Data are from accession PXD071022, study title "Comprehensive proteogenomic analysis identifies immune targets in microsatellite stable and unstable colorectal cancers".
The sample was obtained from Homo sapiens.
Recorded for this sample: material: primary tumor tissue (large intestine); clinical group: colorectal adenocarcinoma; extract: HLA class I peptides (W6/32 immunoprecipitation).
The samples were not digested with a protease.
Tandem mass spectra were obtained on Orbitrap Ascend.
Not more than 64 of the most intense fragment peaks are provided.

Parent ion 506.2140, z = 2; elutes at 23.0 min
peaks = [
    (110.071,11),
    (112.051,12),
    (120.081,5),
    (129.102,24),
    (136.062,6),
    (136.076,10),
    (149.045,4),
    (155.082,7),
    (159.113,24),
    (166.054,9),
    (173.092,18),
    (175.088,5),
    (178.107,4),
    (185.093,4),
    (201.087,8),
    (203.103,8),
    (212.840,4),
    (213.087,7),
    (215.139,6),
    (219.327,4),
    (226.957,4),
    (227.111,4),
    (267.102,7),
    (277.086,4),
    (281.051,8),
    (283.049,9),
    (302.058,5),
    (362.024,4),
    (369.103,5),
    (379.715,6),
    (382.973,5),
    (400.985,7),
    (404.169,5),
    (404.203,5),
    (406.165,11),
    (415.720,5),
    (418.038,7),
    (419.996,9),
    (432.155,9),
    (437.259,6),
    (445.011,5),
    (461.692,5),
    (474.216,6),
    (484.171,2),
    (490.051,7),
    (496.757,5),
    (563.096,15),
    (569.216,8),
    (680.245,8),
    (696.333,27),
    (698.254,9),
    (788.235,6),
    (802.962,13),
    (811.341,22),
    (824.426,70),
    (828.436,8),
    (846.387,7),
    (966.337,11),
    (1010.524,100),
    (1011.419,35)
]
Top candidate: AEIEHHEM[Oxidation] (very high, 99%)
Mods: oxidation on M8
Formula: C41H62N12O16S
Precursor error: +0.7 ppm
Share of listed intensity explained: 23%
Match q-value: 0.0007
Species: Homo sapiens
Order taken from the database: A1-E2, H6-E7
Labelled peaks: 166.054 -> y1+, 432.155 -> y3+, 569.216 -> y4+, 698.254 -> y5+, 811.341 -> y6+, 201.087 -> b2+, 277.086 -> y2-H2O+, 680.245 -> y5-H2O+, 461.692 -> y7-H2O++, 173.092 -> a2+, 474.216 -> prec-CH4SO++, 1011.419 -> prec+, 110.071 -> imm H